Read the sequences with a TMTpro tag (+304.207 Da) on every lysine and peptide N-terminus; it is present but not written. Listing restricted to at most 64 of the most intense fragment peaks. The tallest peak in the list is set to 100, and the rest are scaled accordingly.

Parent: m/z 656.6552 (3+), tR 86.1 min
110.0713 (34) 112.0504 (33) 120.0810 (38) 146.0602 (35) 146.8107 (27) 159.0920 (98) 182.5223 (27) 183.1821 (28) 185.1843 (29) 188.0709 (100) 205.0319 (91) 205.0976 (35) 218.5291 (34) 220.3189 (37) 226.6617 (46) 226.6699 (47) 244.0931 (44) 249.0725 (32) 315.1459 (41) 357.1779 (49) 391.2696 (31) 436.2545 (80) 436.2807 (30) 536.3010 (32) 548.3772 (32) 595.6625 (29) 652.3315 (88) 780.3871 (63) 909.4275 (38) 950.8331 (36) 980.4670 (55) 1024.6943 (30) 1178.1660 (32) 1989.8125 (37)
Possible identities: {"MTDQEAIQDLWQW": "almost certain"}
Modified residues: only the fixed ones
Formula: C82[13C]7H131N19[15N]2O27S
Monoisotopic mass: 1966.9420 Da
Error: +0.9 ppm
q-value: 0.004
Protein match: Nucleophosmin (NPM1, P06748)
Location: 278-290
Taxon: Homo sapiens
Peptide ends: one end was not made by the enzyme
Assigned peaks: 159.0920 is immonium W | 652.3315 is b3 | 436.2545 is b1 | 780.3871 is b4 | 980.4670 is b6 | 357.1779 is IQD internal | 315.1459 is y2-H2O | 909.4275 is b5 | 205.0976 is y1

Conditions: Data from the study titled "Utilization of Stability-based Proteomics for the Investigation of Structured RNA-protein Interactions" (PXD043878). The sample was prepared from Homo sapiens. For digestion, trypsin was used. Recorded with HCD fragmentation (instrument: Orbitrap Exploris 480).